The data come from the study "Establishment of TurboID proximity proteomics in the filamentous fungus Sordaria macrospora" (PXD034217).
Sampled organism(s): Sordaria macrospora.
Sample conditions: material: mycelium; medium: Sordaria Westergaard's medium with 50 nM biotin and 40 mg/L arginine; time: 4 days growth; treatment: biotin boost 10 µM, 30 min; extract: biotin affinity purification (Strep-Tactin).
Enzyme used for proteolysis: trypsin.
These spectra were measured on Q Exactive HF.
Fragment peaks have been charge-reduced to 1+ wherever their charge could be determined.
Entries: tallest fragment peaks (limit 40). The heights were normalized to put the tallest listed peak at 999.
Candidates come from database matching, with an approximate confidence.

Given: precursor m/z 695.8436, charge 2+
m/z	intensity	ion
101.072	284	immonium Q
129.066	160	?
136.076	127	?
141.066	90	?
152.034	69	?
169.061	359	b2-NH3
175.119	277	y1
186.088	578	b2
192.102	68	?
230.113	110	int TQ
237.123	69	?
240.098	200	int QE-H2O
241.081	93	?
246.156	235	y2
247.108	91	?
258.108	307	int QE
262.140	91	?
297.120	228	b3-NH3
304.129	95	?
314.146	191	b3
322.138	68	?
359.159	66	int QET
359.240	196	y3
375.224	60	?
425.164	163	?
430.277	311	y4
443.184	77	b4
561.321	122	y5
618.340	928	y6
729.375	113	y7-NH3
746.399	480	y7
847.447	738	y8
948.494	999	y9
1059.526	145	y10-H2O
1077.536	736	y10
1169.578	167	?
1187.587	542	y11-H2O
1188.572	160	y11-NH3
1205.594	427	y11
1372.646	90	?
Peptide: GQQETTQGMALAR
Match confidence: 99%
Modifications: none
Formula: C55H95N19O21S
Precursor mass error: +4.0 ppm
Intensity explained: 85%
Backbone bonds with an ion: 11 of 12
Taxon: Sordaria macrospora
Observed mass: 1389.673 Da